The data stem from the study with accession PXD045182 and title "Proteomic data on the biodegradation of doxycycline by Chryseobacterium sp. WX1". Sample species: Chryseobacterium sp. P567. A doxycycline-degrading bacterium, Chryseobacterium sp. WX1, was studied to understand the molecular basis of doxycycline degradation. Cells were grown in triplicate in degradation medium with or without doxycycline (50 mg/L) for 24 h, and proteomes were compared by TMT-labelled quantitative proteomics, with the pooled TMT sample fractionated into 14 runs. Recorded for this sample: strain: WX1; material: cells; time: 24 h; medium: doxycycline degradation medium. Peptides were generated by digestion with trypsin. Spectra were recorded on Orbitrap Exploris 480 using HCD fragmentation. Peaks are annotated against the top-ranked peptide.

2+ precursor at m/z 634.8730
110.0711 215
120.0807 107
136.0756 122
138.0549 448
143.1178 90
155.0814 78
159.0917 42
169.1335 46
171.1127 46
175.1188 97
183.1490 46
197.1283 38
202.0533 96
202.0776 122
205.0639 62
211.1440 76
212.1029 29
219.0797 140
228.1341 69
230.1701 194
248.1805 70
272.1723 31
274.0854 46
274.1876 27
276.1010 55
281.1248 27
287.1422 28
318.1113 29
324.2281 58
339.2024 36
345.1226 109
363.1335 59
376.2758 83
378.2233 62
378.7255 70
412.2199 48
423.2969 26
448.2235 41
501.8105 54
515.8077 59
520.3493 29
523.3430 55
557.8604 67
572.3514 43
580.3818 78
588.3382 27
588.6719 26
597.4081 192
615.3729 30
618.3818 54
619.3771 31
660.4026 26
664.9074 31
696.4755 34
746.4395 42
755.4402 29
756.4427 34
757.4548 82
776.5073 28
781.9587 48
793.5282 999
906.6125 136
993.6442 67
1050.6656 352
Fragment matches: 155.08 -> b2-CH4SO+, 169.13 -> internal PV-CO, 175.12 -> y1+, 183.15 -> internal LP-CO, 197.13 -> internal PV, 205.06 -> internal M(ox)G, 211.14 -> internal LP, 212.10 -> b3-CH4SO+, 219.08 -> b2+, 274.19 -> y2+, 276.10 -> b3+, 324.23 -> internal PLI, 345.12 -> b4-H2O+, 363.13 -> b4+, 412.22 -> b5-CH4SO+, 423.30 -> internal VPLI, 520.35 -> internal PVPLI, 580.38 -> y5-NH3+, 597.41 -> y5+, 696.48 -> y6+, 776.51 -> y7-NH3+, 793.53 -> y7+, 906.61 -> y8+, 993.64 -> y9+, 1050.67 -> y10+
Putative peptide: AM(ox)GSLPVPLIVR - firm, 99%
Calculated monoisotopic mass: 1267.7322 Da | Cleavages seen: 8 of 11 | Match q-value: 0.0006 | Precursor neutral mass: 1267.731 Da | Order not fixed by the main ion series: A1-M2, P8-I10